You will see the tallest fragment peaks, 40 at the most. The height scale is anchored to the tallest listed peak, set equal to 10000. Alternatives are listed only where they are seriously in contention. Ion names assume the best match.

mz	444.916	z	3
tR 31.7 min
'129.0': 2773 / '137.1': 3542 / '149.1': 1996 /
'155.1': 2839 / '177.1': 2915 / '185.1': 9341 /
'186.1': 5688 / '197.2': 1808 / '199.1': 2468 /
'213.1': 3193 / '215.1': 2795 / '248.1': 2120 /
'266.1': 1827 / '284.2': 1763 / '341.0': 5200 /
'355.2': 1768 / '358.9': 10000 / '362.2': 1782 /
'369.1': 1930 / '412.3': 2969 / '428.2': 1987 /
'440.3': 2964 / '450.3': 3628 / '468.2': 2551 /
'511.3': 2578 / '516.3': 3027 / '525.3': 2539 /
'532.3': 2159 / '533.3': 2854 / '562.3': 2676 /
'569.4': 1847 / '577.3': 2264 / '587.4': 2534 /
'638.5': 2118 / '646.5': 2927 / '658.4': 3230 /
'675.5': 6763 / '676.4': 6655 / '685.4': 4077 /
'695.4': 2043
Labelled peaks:
- y1 +K(+8), 155.1
- y2 +E, 284.2
- y3 +A, 355.2
- y4 +G, 412.3
- y6 +IL, 638.5
- b5, 468.2
- b7 +VQ, 695.4
- y1-H2O, 137.1
- y2-H2O, 266.1
- b5-H2O, 450.3
- b11-H2O++, 516.3
- y5 or b11++, 525.3
Best hit: HAASTVQILGAEK(+8) (99%)
Modifications: a heavy SILAC label on K13
Molecular formula: C51[13C]6H97N15[15N]2O19
Monoisotopic mass: 1331.7289 Da
Explained intensity: 24%
Backbone bonds with an ion: 6 of 12
Source protein: Nucleolar protein 58 (NOP58, Q9Y2X3)
Position in protein: 311-323
Measured neutral mass: 1331.726 Da
Order taken from the database: H1-T5, V6-Q7

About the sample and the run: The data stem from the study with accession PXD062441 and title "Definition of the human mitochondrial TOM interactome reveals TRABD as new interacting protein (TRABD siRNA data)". Derived from Homo sapiens. Conditions of this sample: strain: HEK293 Flp-In T-REx; material: whole cell lysate; medium: SILAC DMEM high glucose with 10% dialyzed FBS; time: 72 h after siRNA transfection; silac mix: TRABD siRNA versus non-targeting siRNA. The digestion used trypsin. Mass spectrometer: Orbitrap Ascend. Fragmentation method: HCD. Fragment tolerance: 0.5 m/z.